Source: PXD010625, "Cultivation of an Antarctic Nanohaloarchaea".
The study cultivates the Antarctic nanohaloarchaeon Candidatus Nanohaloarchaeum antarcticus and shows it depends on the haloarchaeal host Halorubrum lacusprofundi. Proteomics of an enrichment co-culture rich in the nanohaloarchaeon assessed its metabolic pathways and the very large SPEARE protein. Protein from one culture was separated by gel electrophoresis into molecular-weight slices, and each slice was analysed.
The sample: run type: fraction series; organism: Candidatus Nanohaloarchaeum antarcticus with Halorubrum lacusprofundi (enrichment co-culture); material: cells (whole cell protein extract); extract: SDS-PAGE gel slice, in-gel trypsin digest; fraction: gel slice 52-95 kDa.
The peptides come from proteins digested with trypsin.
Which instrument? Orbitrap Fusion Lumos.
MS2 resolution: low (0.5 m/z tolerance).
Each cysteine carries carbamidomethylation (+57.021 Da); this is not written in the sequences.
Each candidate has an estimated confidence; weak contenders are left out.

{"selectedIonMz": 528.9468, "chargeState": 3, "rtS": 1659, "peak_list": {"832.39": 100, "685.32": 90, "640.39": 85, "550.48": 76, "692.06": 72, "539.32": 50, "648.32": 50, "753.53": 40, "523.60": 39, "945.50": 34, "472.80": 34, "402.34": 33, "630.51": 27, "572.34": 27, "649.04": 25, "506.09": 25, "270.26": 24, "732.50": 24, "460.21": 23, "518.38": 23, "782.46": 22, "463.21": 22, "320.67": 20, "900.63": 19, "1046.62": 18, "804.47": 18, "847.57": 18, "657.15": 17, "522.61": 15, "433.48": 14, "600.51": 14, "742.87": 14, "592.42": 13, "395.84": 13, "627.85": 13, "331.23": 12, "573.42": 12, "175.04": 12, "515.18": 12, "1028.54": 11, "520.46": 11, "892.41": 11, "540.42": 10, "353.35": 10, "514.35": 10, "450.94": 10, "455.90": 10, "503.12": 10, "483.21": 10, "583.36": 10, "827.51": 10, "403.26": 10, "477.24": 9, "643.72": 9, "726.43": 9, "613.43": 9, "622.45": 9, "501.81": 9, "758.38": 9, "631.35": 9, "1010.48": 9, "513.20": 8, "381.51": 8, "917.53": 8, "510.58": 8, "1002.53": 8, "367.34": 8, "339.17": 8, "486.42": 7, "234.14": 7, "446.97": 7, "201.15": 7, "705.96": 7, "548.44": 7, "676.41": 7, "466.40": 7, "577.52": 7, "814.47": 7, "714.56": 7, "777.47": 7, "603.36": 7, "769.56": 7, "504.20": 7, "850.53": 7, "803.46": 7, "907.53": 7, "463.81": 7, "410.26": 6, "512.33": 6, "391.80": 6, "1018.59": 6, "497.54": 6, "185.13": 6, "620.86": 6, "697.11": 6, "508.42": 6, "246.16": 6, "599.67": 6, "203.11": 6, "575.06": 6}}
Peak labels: nothing assigned
Likeliest peptide: unidentified
Measured neutral mass: 1583.819 Da